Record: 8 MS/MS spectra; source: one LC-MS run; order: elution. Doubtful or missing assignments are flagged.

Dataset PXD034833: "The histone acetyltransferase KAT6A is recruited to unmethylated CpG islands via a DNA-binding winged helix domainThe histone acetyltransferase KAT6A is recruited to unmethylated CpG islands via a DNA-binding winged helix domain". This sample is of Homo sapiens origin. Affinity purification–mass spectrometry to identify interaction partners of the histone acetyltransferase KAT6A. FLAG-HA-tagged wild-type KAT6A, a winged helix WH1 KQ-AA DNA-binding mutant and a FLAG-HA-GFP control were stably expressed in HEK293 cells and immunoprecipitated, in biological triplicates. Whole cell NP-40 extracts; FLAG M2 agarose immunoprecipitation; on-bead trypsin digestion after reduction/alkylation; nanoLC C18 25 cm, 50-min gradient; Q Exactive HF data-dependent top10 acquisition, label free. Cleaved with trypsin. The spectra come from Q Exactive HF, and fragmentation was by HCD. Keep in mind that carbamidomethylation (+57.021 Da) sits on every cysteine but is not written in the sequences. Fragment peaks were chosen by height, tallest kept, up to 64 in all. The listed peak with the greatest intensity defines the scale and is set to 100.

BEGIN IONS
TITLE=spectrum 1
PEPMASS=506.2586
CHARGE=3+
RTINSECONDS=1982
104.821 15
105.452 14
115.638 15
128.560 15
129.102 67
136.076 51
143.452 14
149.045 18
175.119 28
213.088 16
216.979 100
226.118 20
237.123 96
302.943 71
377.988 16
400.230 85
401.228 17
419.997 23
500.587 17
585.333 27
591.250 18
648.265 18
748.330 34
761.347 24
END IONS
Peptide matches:
- GFRDDGLNNKPQR (confidence 90%)
Fragment assignments: 400.230 = y3, 175.119 = y1, 761.347 = b7, 591.250 = b5, 648.265 = b6, 500.587 = precursor-NH3+++

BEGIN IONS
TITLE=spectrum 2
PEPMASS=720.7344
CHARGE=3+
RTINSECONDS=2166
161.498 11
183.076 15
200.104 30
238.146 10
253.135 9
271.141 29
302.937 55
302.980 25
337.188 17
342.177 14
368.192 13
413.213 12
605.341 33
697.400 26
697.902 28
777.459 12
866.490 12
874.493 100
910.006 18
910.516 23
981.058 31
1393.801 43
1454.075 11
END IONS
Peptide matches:
- AQAAAPASVPAQAPKRTQAPTK (confidence 60%)
Fragment assignments: 874.493 = y17++, 1393.801 = y13, 981.058 = y20++, 200.104 = b2, 271.141 = b3, 697.902 = y13++ isotope, 697.400 = y13++, 910.006 = y18++, 183.076 = b2-NH3, 342.177 = b4, 368.192 = int PAQA, 413.213 = b5

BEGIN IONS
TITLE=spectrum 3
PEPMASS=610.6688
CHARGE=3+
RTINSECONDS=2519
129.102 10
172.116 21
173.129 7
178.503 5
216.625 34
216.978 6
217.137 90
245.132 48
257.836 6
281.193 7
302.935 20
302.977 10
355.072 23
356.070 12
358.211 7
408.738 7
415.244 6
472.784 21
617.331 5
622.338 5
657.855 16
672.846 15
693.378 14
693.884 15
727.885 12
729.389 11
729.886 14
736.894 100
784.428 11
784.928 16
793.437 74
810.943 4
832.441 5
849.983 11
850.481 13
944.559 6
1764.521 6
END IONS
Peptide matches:
- MLISAASPDIRDREKK (confidence 90%)
Fragment assignments: 736.894 = y13++, 217.137 = a2, 793.437 = y14++, 245.132 = b2, 472.784 = y7++, 784.928 = y14-NH3++, 657.855 = y11++, 693.884 = y12++ isotope, 693.378 = y12++, 850.481 = y15++ isotope, 727.885 = y13-H2O++, 784.428 = y14-H2O++, 849.983 = y15++, 129.102 = y1-H2O, 358.211 = b3, 944.559 = y7, 622.338 = y10++

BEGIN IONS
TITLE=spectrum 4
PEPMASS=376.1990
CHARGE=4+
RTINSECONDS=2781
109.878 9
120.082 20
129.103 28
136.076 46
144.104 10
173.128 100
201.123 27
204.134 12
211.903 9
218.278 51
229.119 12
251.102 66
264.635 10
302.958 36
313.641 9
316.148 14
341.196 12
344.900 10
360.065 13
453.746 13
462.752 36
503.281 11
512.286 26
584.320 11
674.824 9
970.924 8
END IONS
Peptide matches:
- SLDYVAQLRDHGK (confidence 99%)
Fragment assignments: 173.128 = a2, 136.076 = imm Y, 462.752 = y8++, 129.103 = y1-H2O, 201.123 = b2, 512.286 = y9++, 316.148 = b3, 453.746 = y8-H2O++, 204.134 = y2, 229.119 = int LD, 341.196 = y3, 503.281 = y9-H2O++

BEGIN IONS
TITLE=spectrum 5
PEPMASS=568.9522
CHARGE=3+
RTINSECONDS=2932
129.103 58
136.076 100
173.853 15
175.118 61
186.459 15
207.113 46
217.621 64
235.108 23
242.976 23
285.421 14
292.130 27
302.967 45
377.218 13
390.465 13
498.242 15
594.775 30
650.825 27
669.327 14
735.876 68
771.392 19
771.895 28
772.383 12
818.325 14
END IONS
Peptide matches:
- YAGLLFSSRPDAHDR (confidence 90%)
Fragment assignments: 136.076 = imm Y, 735.876 = y13++, 175.118 = y1, 207.113 = a2, 771.895 = y14++ isotope, 292.130 = b3, 650.825 = y11++, 235.108 = b2, 771.392 = y14++, 498.242 = y4

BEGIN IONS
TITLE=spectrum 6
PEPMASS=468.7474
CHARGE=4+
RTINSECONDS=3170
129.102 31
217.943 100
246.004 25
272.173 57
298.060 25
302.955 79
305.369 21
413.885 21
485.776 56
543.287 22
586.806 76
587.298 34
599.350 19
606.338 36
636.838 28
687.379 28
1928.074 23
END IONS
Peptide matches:
- EMVGALVSDGLDRKEPR (confidence 90%)
Fragment assignments: 586.806 = y10++, 272.173 = y2, 485.776 = y8++, 543.287 = y9++

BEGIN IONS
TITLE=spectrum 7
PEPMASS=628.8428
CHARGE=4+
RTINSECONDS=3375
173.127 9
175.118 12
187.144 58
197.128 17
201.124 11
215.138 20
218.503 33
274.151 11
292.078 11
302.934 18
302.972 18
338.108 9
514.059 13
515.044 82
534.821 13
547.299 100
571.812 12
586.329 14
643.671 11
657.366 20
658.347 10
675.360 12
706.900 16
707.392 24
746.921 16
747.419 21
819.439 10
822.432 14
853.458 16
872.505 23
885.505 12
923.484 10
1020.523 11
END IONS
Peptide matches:
- TLEGKLKDPEKGPVPTFQPFQR (confidence 90%)
Fragment assignments: 547.299 = y4, 187.144 = a2, 747.419 = b14++ isotope, 215.138 = b2, 197.128 = b2-H2O, 746.921 = b14++, 822.432 = y6, 675.360 = y5, 885.505 = b8, 175.118 = y1, 1020.523 = y8, 274.151 = y4++, 923.484 = y7

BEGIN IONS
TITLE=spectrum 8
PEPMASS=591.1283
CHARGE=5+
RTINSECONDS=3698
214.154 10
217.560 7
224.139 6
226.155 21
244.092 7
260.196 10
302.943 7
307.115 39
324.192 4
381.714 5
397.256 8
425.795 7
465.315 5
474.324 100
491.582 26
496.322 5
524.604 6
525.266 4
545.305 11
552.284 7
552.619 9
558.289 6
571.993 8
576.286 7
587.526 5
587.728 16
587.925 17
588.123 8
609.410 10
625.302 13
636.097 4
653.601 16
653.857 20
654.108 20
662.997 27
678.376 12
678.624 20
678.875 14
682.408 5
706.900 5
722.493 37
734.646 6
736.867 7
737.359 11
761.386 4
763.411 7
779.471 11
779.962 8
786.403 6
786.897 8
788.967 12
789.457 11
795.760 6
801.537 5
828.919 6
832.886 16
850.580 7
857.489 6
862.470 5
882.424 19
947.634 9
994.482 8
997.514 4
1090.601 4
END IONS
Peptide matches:
- QLVARPDVVEMHDVTAQDPKLLVHLK (confidence 90%)
Fragment assignments: 474.324 = y8++, 722.493 = y6, 226.155 = int PK, 587.925 = precursor-NH3^5 isotope, 587.728 = precursor-NH3^5, 788.967 = y14++, 737.359 = b13-NH3++, 545.305 = b10-H2O++, 260.196 = y2, 609.410 = y5, 214.154 = a2, 947.634 = y8, 786.897 = b14-NH3++, 571.993 = y15+++, 397.256 = y3, 779.962 = y14-H2O++, 588.123 = precursor-NH3^5 2nd isotope, 994.482 = b18-NH3++, 850.580 = y7, 244.092 = int QD, 763.411 = b7-NH3, 736.867 = b13-H2O++, 425.795 = y7++, 786.403 = b14-H2O++, 224.139 = b2-H2O, 857.489 = y15++, 381.714 = b7-H2O++, 587.526 = precursor-H2O^5, 496.322 = y4, 862.470 = b8-NH3, 1090.601 = b10-NH3, 324.192 = b3-NH3